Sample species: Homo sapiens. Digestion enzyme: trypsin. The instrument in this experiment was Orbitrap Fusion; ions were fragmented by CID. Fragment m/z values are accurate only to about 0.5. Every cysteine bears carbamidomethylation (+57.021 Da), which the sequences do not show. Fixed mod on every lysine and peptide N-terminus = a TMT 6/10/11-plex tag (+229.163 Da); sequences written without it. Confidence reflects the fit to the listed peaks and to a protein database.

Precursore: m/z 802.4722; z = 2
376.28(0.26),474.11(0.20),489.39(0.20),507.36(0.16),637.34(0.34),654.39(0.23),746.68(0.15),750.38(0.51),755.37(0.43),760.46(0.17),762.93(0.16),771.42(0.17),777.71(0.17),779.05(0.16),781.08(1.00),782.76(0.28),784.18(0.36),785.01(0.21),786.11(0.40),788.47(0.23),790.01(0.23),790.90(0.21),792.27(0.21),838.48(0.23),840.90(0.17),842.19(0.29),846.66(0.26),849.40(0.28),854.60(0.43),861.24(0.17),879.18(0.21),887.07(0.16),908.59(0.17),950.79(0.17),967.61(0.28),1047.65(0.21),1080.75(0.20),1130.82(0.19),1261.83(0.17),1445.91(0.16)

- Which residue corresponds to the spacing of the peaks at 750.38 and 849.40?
  For a gap of 99.02, the match is valine (V), with residue mass 99.07.

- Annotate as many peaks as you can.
  376.28 -> y1; 507.36 -> y2; 654.39 -> y3; 755.37 -> y4; 854.60 -> y5; 967.61 -> y6; 637.34 -> b3; 750.38 -> b4; 849.40 -> b5

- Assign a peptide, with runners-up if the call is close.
  LMYIVTFMK
Certainty: 99%